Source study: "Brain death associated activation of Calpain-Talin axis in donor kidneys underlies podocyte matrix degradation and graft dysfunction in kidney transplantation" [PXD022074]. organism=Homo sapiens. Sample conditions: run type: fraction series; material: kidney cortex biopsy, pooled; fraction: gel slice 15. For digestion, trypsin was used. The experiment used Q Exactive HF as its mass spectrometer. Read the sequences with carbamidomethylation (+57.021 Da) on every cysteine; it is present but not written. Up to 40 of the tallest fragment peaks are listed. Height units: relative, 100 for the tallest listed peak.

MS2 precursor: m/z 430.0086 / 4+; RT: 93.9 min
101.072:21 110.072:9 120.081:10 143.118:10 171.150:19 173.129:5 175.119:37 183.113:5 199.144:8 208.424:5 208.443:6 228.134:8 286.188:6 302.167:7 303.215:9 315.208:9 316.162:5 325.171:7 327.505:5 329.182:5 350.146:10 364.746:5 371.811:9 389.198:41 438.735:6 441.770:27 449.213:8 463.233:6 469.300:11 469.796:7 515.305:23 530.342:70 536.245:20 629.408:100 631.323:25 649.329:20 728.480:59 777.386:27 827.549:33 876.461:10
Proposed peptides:
1. LPDHVSIQVVVVQKR	0.99
Mods: none | Molecular formula: C77H133N23O21 | Error: +0.4 ppm | Explained intensity: 71% | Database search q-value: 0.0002 | Organism: Homo sapiens | Precursor neutral mass: 1716.005 Da | Order not shown by the fragments: L1-H4, V5-S6, I7-Q8, V12-Q13
Assigned peaks: 175.119 = y1+, 303.215 = y2+, 530.342 = y4+, 629.408 = y5+, 315.208 = y5++, 728.480 = y6+, 364.746 = y6++, 827.549 = y7+, 463.233 = b4+, 649.329 = b6+, 325.171 = b6++, 286.188 = y2-NH3+, 469.796 = y8-NH3++, 631.323 = b6-H2O+, 316.162 = b6-H2O++, 171.150 = internal VV-CO, 199.144 = internal VV, 228.134 = internal QV, 329.182 = internal SIQ, 350.146 = internal PDH, 449.213 = internal PDHV, 536.245 = internal PDHVS, 101.072 = immonium Q, 110.072 = immonium H